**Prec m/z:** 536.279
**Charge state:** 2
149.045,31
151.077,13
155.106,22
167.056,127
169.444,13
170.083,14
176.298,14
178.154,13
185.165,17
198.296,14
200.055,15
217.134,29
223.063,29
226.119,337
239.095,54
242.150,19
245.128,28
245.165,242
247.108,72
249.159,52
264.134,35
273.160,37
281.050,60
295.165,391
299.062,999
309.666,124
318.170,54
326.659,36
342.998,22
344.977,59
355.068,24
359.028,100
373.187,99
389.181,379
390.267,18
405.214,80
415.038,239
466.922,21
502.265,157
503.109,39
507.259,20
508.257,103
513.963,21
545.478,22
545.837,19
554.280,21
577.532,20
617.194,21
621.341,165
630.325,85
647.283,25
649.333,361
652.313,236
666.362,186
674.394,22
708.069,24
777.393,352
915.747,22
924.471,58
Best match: FPQYLQYL
Probability correct: 0.95
Formula: C54H74N10O13 | Calculated monoisotopic mass: 1070.5437 Da | Intensity explained: 36% | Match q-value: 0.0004 | Protein: Alpha-S2-casein (CSN1S2, P02663) | Residues: 107-114 | Observed mass: 1070.543 Da | Peptide ends: one end was not made by the enzyme
Fragment ions: y2 295.165 | b2 245.128 | b3 373.187 | b5 649.333 | b6 777.393 | y3-H2O 405.214 | a2 217.134 | a5 621.341 | int PQY 389.181 | int PQYL 502.265 | int PQYLQ 630.325

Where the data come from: Sample origin: Mus musculus. Conditions of this sample: material: RNA pull-down eluate from differentiated neuronal cell lysate; extract: desthiobiotinylated RNA affinity purification. Cleavage enzyme: trypsin. The instrument used was Q Exactive HF. Note that fragments of known charge are reported as if singly charged.